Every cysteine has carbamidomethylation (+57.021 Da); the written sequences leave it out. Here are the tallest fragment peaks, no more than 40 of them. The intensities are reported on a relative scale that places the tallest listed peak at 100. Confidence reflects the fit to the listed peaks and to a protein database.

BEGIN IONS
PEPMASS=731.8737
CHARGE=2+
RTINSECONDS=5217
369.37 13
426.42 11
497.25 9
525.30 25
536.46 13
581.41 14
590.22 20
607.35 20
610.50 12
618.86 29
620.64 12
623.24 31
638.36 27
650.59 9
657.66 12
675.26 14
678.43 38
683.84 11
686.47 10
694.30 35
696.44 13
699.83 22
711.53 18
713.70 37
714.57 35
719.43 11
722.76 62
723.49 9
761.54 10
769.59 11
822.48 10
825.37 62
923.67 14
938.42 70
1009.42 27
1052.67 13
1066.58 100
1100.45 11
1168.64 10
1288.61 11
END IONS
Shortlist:
- LGLLGALMAEDGM(+15.99)R (0.70)
- LGLLGALM(+15.99)AEDGMR (0.25)
These differ only in where the modification sits.
Protein: Sentrin-specific protease 3 (Senp3, Q9EP97); Position in protein: 191-204; Protein's organism: Mus musculus
Interpreted peaks for the leading candidate: 623.24 = y5 | 694.30 = y6 | 825.37 = y7 | 938.42 = y8 | 1009.42 = y9 | 590.22 = y11++ | 675.26 = y13++ | 525.30 = b6 | 638.36 = b7 | 769.59 = b8 | 1288.61 = b13 | 581.41 = y11-H2O++ | 822.48 = b9-H2O | 369.37 = a4 | 497.25 = a6 | 1066.58 = y10 or b11-H2O | 722.76 = p-H2O++

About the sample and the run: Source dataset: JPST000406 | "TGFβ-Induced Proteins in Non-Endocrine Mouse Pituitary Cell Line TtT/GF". organism=Mus musculus. The proteins were cleaved with trypsin. The mass spectrometer was LTQ Orbitrap. Fragment masses are of low resolution, good to about 0.5 m/z.